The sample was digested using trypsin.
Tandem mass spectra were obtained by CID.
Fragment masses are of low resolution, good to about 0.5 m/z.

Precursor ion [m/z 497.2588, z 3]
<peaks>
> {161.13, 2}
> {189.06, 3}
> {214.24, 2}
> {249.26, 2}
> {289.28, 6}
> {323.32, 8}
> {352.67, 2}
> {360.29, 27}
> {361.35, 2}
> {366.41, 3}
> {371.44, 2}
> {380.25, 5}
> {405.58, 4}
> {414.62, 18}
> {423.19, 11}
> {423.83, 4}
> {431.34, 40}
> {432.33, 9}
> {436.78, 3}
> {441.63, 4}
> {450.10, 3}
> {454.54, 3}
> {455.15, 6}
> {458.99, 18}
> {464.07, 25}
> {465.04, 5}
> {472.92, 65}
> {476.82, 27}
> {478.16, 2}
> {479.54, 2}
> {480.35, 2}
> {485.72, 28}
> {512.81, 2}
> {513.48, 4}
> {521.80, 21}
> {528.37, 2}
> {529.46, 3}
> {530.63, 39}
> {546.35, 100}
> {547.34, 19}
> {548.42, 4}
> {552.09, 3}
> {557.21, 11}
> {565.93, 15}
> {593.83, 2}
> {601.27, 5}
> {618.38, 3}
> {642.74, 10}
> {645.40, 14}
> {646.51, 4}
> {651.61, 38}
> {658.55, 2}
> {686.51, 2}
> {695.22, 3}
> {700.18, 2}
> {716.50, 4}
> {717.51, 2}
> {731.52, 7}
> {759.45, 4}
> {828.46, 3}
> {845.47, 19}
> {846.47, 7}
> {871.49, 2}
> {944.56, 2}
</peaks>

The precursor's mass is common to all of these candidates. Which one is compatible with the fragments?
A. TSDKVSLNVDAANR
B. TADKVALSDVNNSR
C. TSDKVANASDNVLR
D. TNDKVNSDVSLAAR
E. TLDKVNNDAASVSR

Answer: A
Ion matches (b and y): 26 for A, 4 for B, 11 for C, 8 for D and 5 for E.

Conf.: confident
Peak assignments: b2 189.06 | y2 289.28 | y6++ 323.32 | y3 360.29 | y3 iso1 361.35 | b7++ 366.41 | y7++ 380.25 | b8-H2O++ or b8-NH3++ 414.62 | b8++ 423.19 | y4 431.34 | y8++ 436.78 | b9-H2O++ or y13+++ 464.07 | b9++ 472.92 | y5-H2O 528.37 | b10++ 530.63 | y5 546.35 | y5 iso1 547.34 | b11-H2O++ or b11-NH3++ 557.21 | b11++ 565.93 | b6 618.38 | y6 645.40 | y6 iso1 646.51 | y12++ 651.61 | b7 731.52 | y7 759.45 | b8-NH3 828.46 | b8 845.47 | b8 iso1 846.47 | b9 944.56